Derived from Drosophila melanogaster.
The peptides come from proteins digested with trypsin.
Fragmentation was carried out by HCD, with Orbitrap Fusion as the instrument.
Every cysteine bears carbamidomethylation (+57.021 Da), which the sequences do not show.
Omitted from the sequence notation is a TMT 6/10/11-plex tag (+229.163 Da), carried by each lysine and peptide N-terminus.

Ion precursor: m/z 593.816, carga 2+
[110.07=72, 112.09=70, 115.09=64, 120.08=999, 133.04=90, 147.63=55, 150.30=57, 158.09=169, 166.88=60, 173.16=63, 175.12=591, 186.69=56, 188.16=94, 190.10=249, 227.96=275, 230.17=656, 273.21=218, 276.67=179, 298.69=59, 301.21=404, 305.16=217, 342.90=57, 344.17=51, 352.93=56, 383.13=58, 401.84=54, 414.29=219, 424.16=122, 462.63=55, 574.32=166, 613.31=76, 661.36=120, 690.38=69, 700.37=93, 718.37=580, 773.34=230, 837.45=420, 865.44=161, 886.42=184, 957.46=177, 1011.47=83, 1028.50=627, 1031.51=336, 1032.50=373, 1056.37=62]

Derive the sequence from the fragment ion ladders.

Precursor at m/z 593.816 and 2+, hence neutral mass 1185.617 Da.

y ladder from the C-terminus, baseline water + proton = 19.018:
y1 175.12: +156.10 = R
y ion 613.31: +438.19 = a gap that this step does not resolve
y ion 773.34: +160.03 = C(+57.02)
y ion 886.42: +113.08 = L/I
From the end of the y ladder to the whole peptide (MH+): 300.20 = A with the terminal +229.16

Here is the b series, read from the N-terminus and starting from a proton (1.007):
b1 301.21: +300.20 = A with the terminal +229.16
b2 414.29: +113.08 = L/I
b3 574.32: +160.03 = C(+57.02)
b4 661.36: +87.04 = S
b5 718.37: +57.01 = G
b6 865.44: +147.07 = F
Interval from the last b ion to the full peptide (MH+ less H2O): 303.17 = a gap that fits F + R (order open)

Across the two ladders, b 865.44 to the complement of y 175.12: 147.07 = F

This spectrum was matched to AICSGFFR, which has a computed mass of 1185.617 Da. Note that the steps do not separate L from I.

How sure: firm
Annotated peaks:
120.08: immonium F
230.17: whole tag
175.12: y1
718.37: b5
837.45: a6
301.21: b1
773.34: y6
414.29: b2
273.21: a1
305.16: y2-NH3
886.42: y7
158.09: y1-NH3
574.32: b3
865.44: b6
661.36: b4
700.37: b5-H2O
133.04: immonium C(cam)
613.31: y5
112.09: immonium R-NH3
690.38: a5